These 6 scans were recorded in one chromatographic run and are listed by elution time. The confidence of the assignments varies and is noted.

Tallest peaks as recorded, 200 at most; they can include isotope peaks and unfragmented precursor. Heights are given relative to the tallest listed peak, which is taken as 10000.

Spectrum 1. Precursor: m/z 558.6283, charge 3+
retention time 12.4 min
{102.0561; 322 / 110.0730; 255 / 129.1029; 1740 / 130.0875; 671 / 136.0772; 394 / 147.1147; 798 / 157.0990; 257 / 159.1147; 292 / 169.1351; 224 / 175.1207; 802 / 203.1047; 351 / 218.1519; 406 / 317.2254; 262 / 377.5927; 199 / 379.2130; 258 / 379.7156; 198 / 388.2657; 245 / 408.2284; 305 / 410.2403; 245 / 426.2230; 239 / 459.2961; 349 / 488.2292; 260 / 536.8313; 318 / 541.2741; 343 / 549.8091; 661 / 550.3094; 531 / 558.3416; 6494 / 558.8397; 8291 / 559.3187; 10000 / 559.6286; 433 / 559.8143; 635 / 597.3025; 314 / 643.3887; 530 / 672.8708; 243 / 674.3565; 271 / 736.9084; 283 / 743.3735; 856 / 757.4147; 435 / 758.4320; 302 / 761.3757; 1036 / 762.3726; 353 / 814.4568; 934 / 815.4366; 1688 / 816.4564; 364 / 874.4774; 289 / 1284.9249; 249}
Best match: TTDKLDSVGNT(-18.01)TAAVAK
Confidence in the match: 0.45
Close rivals: TTDKLDSVGNTT(-18.01)AAVAK (0.45)
Same sequence; the site is what is uncertain.
Peak assignments (first sequence): [(129.1029, "y1-H2O"), (761.3757, "b7"), (814.4568, "y9"), (743.3735, "b7-H2O"), (147.1147, "y1"), (130.0875, "y1-NH3"), (643.3887, "y7"), (757.4147, "y8"), (218.1519, "y2"), (762.3726, "b7 isotope"), (203.1047, "b2"), (459.2961, "y5"), (159.1147, "y3++"), (317.2254, "y3"), (379.2130, "y8++"), (388.2657, "y4"), (379.7156, "y8++ isotope")]

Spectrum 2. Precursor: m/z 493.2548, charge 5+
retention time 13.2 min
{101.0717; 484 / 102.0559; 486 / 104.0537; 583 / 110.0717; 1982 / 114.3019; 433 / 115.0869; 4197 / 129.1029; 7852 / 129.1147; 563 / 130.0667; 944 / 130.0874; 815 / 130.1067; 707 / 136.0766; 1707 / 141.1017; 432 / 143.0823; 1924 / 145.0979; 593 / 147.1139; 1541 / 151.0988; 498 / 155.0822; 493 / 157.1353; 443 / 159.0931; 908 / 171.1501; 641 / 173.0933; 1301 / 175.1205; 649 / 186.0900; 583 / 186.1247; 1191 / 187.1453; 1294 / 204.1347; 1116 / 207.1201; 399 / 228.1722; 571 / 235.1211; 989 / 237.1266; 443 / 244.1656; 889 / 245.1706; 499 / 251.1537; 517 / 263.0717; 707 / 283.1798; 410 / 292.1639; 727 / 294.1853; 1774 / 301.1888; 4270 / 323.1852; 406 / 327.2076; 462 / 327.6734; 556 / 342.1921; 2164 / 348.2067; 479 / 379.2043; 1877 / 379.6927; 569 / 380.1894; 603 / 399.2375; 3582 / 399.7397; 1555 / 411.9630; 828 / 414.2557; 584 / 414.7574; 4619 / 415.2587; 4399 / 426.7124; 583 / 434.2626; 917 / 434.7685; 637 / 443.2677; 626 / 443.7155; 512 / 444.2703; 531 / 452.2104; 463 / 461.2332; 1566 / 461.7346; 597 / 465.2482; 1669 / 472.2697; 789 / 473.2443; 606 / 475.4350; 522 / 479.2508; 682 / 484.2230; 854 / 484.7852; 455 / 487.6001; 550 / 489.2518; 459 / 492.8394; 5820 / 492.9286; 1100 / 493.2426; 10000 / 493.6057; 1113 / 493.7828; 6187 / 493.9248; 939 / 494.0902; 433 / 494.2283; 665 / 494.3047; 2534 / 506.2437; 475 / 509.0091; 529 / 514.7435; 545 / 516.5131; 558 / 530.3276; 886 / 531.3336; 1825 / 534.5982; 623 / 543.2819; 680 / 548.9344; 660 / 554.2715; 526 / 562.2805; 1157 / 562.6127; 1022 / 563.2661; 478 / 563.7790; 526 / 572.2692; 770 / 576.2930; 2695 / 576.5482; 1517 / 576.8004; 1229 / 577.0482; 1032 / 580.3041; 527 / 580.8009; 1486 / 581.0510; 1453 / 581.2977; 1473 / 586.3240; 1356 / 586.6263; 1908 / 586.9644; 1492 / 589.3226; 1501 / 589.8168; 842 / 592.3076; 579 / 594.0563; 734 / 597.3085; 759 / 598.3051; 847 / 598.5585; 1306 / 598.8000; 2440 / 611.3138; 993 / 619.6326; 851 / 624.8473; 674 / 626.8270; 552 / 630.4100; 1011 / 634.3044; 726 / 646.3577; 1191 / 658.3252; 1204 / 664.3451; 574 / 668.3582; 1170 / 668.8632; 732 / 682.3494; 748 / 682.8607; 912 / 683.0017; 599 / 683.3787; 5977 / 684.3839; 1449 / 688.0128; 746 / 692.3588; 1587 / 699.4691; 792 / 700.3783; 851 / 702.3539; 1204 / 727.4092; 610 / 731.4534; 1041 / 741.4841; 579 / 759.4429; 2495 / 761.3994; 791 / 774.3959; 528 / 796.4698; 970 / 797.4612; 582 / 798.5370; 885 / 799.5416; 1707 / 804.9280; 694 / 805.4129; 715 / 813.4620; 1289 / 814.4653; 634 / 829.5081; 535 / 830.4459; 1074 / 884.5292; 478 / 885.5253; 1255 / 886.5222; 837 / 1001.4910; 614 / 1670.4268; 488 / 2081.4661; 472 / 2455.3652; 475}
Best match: AAGYRPHTSWSAPHIKGN(+0.98)GATPGK
Confidence in the match: 0.80
Close rivals: other (0.20)
Peak assignments: [(129.1029, "y1-H2O"), (301.1888, "y3"), (115.0869, "a2"), (110.0717, "immonium H"), (143.0823, "b2"), (136.0766, "immonium Y"), (147.1139, "y1"), (589.3226, "y12++"), (702.3539, "y8"), (186.1247, "y2-H2O"), (668.3582, "y14++"), (204.1347, "y2"), (830.4459, "y9"), (159.0931, "immonium W"), (598.3051, "b6-H2O"), (130.0874, "y1-NH3"), (761.3994, "y15++"), (472.2697, "y10++"), (668.8632, "y14++ isotope"), (634.3044, "b12-H2O++"), (804.9280, "y16++"), (624.8473, "y13++"), (129.1147, "immonium R"), (151.0988, "y3++"), (348.2067, "PHI internal"), (283.1798, "y3-H2O")]

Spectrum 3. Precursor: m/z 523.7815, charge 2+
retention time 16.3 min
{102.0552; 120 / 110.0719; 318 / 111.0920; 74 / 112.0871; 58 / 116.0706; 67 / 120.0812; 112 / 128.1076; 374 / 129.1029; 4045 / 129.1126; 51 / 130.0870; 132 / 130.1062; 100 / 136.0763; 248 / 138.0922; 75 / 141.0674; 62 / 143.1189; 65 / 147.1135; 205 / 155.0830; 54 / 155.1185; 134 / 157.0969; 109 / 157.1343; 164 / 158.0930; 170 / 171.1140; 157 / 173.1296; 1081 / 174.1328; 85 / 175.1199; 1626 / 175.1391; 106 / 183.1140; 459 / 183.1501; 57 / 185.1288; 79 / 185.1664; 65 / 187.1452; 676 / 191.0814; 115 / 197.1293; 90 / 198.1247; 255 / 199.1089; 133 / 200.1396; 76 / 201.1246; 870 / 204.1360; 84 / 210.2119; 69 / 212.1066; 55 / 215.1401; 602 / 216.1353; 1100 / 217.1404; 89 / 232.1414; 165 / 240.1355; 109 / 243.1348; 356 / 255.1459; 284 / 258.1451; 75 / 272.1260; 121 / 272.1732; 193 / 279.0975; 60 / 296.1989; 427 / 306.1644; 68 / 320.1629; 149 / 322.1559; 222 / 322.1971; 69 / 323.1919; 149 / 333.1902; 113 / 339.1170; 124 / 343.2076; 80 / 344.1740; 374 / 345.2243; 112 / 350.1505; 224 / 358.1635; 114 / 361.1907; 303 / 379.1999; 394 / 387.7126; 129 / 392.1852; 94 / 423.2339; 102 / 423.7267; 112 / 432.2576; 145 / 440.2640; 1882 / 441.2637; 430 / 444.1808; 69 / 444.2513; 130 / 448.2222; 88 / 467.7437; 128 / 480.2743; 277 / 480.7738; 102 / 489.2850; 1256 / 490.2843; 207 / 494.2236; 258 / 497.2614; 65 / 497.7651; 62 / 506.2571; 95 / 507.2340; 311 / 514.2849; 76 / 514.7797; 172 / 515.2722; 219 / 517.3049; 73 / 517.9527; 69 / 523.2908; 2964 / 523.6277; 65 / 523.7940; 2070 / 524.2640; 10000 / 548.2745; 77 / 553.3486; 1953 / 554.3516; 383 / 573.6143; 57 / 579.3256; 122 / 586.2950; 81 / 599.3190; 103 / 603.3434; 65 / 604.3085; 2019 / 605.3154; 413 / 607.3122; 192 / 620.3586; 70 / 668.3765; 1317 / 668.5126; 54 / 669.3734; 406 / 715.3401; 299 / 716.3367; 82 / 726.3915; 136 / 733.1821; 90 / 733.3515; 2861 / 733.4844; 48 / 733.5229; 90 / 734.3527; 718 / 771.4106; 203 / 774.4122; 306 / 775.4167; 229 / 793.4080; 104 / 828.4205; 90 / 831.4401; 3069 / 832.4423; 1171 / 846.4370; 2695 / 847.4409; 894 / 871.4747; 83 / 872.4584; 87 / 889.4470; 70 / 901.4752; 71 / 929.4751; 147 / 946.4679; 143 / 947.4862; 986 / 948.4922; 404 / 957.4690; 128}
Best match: VTLEDGSLGR
Confidence in the match: 0.99
Elemental formula: C43H75N13O17
Intensity explained: 30%
Backbone bonds with an ion: 9 of 9
Peptide ends: one end was not made by the enzyme
Peak assignments: [(733.3515, "y7"), (846.4370, "y8"), (604.3085, "y6"), (175.1199, "y1"), (489.2850, "y5"), (173.1296, "a2"), (947.4862, "y9"), (847.4409, "y8 isotope"), (201.1246, "b2"), (734.3527, "y7 isotope"), (183.1140, "b2-H2O"), (296.1989, "b3-H2O"), (605.3154, "y6 isotope"), (948.4922, "y9 isotope"), (715.3401, "y7-H2O"), (515.2722, "precursor-NH3++"), (490.2843, "y5 isotope"), (514.7797, "precursor-H2O++"), (158.0930, "y1-NH3"), (232.1414, "y2"), (929.4751, "y9-H2O"), (432.2576, "y4"), (102.0552, "immonium E"), (358.1635, "LED internal"), (423.7267, "y8++"), (345.2243, "y3"), (240.1355, "GSL-H2O internal"), (828.4205, "y8-H2O"), (174.1328, "a2 isotope"), (586.2950, "y6-H2O"), (258.1451, "GSL internal"), (112.0871, "immonium R-NH3"), (129.1126, "immonium R")]

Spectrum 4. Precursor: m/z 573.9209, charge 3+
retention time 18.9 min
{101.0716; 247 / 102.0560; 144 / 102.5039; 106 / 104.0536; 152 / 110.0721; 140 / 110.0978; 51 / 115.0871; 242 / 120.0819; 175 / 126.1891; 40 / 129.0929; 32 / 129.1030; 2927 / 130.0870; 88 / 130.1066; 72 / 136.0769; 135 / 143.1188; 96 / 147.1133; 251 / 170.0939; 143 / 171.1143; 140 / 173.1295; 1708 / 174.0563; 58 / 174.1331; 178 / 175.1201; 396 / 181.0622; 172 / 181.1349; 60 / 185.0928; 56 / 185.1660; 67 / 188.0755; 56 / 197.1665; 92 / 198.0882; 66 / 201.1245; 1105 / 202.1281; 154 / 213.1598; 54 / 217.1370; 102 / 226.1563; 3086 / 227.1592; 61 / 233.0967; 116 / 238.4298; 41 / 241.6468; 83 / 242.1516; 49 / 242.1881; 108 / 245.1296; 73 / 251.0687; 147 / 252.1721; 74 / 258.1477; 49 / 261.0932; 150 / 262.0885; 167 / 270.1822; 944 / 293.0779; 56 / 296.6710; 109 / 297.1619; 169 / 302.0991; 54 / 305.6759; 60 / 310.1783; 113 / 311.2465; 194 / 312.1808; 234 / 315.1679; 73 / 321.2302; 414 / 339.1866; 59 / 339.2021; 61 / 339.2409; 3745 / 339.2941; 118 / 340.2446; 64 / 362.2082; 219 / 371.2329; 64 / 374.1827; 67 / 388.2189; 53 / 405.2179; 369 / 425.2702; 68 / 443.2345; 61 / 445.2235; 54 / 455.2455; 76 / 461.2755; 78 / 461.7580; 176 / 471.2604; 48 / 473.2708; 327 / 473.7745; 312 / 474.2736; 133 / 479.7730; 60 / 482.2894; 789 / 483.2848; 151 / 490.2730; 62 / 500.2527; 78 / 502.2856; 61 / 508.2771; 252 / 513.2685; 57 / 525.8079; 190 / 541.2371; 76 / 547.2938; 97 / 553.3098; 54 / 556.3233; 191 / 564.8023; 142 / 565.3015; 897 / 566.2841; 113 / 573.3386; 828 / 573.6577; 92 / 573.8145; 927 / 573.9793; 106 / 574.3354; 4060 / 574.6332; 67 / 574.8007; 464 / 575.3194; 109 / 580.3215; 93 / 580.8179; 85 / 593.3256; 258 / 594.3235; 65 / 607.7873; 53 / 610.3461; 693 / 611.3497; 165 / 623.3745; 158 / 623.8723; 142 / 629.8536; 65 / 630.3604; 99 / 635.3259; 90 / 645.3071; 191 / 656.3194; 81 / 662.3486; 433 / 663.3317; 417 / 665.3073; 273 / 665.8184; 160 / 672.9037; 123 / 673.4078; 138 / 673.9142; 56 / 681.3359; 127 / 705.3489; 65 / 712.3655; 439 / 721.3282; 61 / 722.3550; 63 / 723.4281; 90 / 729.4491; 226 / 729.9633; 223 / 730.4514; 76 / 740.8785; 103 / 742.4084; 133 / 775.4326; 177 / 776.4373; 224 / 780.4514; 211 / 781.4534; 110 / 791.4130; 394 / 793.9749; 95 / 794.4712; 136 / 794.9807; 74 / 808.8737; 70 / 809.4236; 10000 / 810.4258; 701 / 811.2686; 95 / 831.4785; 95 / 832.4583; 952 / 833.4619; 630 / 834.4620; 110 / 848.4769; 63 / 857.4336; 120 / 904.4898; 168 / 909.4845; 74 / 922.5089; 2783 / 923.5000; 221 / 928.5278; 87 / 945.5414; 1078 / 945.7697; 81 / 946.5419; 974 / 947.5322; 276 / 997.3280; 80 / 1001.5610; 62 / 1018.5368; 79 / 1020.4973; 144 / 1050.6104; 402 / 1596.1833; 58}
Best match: NM(+15.99)ESW(+31.99)DEGLQGIHR
Confidence in the match: 0.35
Close rivals: other (0.65)
Peak assignments: [(482.2894, "y4"), (610.3461, "y5"), (175.1201, "y1"), (665.3073, "y11++"), (593.3256, "y5-NH3"), (101.0716, "immonium Q"), (312.1808, "y2"), (780.4514, "y7"), (297.1619, "y5-NH3++"), (262.0885, "b2"), (611.3497, "y5 isotope"), (104.0536, "immonium M"), (102.0560, "immonium E"), (110.0721, "immonium H"), (781.4534, "y7 isotope"), (811.2686, "b6"), (723.4281, "y6"), (241.6468, "y4++"), (656.3194, "y11-H2O++"), (997.3280, "b8"), (455.2455, "y8++"), (909.4845, "y8"), (425.2702, "y3"), (198.0882, "b2-CH4SO"), (594.3235, "y5-NH3 isotope"), (721.3282, "y12-NH3++"), (305.6759, "y5++")]

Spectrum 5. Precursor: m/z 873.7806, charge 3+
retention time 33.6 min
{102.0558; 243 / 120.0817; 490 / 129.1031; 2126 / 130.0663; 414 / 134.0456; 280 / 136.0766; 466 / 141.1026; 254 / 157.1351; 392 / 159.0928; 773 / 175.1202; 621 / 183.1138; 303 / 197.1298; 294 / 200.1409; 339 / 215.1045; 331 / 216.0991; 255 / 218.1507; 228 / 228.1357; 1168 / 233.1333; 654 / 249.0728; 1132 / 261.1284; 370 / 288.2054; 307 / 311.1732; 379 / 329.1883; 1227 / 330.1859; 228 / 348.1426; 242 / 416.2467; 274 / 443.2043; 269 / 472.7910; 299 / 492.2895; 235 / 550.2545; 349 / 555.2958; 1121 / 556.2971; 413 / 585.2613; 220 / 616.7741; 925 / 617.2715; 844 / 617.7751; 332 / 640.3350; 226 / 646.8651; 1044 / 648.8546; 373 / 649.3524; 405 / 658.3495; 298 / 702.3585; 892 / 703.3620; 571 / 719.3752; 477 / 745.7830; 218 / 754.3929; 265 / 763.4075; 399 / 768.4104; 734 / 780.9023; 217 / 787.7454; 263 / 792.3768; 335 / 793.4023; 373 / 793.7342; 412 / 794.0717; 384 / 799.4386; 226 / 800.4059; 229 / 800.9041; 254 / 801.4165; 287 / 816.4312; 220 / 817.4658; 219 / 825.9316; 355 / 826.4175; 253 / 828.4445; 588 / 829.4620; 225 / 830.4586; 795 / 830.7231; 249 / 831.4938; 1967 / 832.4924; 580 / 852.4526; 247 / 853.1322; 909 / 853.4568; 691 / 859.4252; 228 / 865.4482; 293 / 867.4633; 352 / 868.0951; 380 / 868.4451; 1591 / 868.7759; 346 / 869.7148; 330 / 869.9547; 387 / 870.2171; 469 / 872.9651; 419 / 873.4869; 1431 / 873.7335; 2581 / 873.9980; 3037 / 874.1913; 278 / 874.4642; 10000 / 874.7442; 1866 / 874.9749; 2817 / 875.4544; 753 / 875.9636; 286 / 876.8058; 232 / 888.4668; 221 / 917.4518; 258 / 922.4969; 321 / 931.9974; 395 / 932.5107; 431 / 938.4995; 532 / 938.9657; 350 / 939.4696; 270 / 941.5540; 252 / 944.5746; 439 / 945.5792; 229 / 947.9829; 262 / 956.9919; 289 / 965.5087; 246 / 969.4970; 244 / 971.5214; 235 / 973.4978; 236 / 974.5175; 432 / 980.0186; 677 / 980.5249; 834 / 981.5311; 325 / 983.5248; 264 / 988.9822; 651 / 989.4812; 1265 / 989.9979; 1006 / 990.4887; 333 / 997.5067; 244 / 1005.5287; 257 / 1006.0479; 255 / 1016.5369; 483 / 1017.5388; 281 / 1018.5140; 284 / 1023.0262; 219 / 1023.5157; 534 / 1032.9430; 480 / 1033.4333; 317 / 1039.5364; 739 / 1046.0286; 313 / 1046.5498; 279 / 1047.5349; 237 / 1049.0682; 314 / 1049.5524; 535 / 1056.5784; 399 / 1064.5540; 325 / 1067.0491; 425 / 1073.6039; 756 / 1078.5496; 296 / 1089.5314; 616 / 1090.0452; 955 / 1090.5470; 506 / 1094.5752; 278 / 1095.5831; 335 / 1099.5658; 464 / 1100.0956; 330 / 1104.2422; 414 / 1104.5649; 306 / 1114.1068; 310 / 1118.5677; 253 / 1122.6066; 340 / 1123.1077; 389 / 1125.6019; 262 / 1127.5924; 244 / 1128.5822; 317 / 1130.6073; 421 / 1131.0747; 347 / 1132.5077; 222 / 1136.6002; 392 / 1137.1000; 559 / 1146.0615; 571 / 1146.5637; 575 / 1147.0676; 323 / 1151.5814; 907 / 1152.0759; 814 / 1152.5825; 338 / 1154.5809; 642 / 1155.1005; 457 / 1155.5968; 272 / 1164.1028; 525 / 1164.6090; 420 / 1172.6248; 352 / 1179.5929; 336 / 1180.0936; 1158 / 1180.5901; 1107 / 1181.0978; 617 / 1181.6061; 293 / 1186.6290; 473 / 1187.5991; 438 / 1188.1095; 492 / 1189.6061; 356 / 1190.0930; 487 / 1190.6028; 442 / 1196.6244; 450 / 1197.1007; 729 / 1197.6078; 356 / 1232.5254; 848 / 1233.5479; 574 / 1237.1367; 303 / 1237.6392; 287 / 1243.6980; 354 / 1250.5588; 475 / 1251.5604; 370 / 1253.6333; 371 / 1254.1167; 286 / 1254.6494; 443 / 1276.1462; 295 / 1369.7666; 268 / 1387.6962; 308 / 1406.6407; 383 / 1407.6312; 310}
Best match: INTLTDQVSKLGVW(+15.99)DRWGSVVDD
Confidence in the match: 0.20
Close rivals: INTLTDQVSKLGVWDRW(+15.99)GSVVDD (0.20); other (0.60)
Same sequence; the site is what is uncertain.
Peak assignments (first sequence): [(868.4451, "b8-NH3"), (329.1883, "b3"), (228.1357, "b2"), (249.0728, "y2"), (616.7741, "y10-H2O++"), (1232.5254, "y10-H2O"), (617.2715, "y10-H2O++ isotope"), (159.0928, "immonium W"), (1089.5314, "y19++"), (1146.5637, "y20++ isotope"), (1233.5479, "y10-NH3"), (1146.0615, "y20++"), (1137.1000, "b20++ isotope"), (1188.1095, "y21-H2O++ isotope"), (1250.5588, "y10"), (1196.6244, "y21++"), (1187.5991, "y21-H2O++"), (1136.6002, "b20++"), (1406.6407, "y12"), (868.0951, "precursor-NH3+++"), (311.1732, "b3-H2O"), (1253.6333, "y22++"), (1251.5604, "y10 isotope"), (867.4633, "b8-H2O"), (200.1409, "a2"), (617.7751, "y10-H2O++ 2nd isotope"), (1147.0676, "y20++ 2nd isotope"), (658.3495, "b6"), (1078.5496, "b19-NH3++"), (134.0456, "y1"), (1369.7666, "b13"), (917.4518, "y16++"), (1006.0479, "b17-H2O++"), (1127.5924, "b20-H2O++"), (348.1426, "y3"), (859.4252, "y15-NH3++"), (640.3350, "b6-H2O")]

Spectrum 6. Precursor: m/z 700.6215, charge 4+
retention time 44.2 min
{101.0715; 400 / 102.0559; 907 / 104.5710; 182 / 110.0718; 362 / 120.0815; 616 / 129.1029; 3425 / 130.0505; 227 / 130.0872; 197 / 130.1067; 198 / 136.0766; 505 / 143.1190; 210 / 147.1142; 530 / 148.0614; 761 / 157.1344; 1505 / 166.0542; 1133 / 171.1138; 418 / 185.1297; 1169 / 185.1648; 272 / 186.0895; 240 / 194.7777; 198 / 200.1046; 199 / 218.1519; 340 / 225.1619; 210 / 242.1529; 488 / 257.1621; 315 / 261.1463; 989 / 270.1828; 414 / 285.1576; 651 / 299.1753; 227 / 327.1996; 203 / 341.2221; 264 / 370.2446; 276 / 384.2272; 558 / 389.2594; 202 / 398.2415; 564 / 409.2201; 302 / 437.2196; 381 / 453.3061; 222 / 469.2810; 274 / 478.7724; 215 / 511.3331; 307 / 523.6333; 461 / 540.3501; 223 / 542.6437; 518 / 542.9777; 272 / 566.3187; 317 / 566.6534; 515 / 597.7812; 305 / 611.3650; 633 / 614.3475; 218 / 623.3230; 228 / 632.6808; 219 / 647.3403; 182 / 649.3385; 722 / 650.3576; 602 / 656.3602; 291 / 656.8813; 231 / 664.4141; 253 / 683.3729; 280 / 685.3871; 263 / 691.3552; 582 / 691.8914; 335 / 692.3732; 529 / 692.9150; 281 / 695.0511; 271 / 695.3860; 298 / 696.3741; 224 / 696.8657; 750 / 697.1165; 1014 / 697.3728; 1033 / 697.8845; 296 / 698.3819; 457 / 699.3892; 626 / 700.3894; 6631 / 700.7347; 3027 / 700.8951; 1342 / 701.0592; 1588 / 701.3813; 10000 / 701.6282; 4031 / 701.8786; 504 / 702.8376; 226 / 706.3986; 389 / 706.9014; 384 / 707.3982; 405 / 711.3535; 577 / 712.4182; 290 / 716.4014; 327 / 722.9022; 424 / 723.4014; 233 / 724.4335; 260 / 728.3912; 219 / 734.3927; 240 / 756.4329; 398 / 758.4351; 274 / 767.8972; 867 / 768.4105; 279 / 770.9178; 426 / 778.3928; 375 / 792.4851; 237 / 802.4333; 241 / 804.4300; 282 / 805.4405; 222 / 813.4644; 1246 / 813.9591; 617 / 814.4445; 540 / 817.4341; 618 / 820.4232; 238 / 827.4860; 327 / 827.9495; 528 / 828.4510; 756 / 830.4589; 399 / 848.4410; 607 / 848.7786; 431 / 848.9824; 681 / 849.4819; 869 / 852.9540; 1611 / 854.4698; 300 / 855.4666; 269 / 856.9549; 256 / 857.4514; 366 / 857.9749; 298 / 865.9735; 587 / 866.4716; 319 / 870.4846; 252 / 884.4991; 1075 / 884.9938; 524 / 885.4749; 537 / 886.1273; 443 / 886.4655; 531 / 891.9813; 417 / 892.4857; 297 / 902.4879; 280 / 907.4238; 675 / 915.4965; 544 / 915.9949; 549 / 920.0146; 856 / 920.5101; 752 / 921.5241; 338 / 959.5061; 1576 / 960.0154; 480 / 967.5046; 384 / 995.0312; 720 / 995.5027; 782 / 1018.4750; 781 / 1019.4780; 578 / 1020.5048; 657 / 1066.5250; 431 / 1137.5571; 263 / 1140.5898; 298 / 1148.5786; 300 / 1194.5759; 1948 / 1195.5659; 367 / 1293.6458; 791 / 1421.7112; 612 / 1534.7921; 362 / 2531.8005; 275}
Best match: DIAHPISAAAREVIQSAVLKAYQEAM(+15.99) via the M+1 peak
Confidence in the match: 0.60
Close rivals: other (0.40)
Peak assignments: [(166.0542, "y1"), (102.0559, "immonium E"), (848.4410, "y15++"), (865.9735, "b17++"), (915.9949, "b18++ isotope"), (915.4965, "b18++"), (136.0766, "immonium Y"), (722.9022, "b14++"), (101.0715, "immonium Q"), (830.4589, "b16++"), (437.2196, "b4"), (857.4514, "y24+++"), (110.0718, "immonium H"), (866.4716, "b17++ isotope"), (409.2201, "a4"), (856.9549, "b17-H2O++"), (734.3927, "b7"), (723.4014, "b14++ isotope")]

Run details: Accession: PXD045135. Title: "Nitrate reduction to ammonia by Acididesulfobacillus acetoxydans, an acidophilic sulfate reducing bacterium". The sample was prepared from Acididesulfobacillus acetoxydans. The digest was prepared with trypsin. Instrument: Orbitrap Exploris 480; fragmentation: HCD.